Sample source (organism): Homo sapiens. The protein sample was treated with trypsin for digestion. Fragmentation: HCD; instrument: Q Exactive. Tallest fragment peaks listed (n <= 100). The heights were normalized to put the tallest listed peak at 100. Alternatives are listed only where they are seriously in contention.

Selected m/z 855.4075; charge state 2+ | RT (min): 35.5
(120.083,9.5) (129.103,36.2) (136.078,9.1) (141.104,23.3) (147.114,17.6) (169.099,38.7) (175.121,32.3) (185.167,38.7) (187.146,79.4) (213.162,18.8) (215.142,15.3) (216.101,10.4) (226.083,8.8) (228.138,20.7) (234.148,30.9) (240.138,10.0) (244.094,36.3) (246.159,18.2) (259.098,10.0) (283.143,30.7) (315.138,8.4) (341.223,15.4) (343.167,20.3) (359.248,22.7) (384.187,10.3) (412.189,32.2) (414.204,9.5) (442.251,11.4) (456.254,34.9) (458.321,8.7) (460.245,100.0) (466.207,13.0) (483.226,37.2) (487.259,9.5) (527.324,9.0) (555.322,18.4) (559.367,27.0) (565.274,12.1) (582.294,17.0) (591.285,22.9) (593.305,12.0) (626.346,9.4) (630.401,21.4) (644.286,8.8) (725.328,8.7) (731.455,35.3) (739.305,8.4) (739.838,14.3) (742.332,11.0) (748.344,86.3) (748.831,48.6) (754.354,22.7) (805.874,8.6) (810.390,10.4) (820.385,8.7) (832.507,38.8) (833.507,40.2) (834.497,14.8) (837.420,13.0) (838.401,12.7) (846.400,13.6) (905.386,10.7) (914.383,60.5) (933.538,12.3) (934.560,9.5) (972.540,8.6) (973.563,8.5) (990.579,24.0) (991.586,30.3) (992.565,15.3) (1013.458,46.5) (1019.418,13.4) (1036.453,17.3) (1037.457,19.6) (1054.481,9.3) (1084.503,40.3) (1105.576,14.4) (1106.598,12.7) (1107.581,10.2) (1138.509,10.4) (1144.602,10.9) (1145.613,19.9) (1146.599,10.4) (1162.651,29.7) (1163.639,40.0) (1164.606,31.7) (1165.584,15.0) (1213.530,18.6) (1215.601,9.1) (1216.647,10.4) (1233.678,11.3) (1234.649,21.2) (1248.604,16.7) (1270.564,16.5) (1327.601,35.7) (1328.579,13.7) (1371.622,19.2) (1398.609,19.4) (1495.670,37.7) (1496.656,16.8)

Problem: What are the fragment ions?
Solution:
147.114,y1
234.148,y2
460.245,y4
591.285,y5
754.354,y6
914.383,y7
1013.458,y8
1084.503,y9
1213.530,y10
1327.601,y11
1398.609,y12
1495.670,y13
748.344,y13++
215.142,b2
129.103,y1-H2O
739.838,y13-NH3++
187.146,a2
846.400,p-H2O++
283.143,PAN internal
412.189,PANE internal
414.204,NEAV internal
483.226,PANEA internal
582.294,PANEAV internal
136.078,immonium Y

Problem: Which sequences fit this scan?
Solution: TIPANEAVC[Carbamidomethyl]YMPESK, probability 0.99

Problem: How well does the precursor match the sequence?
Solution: theoretical_mz=855.3973; error=+11.9 ppm.

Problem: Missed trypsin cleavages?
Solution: None were missed.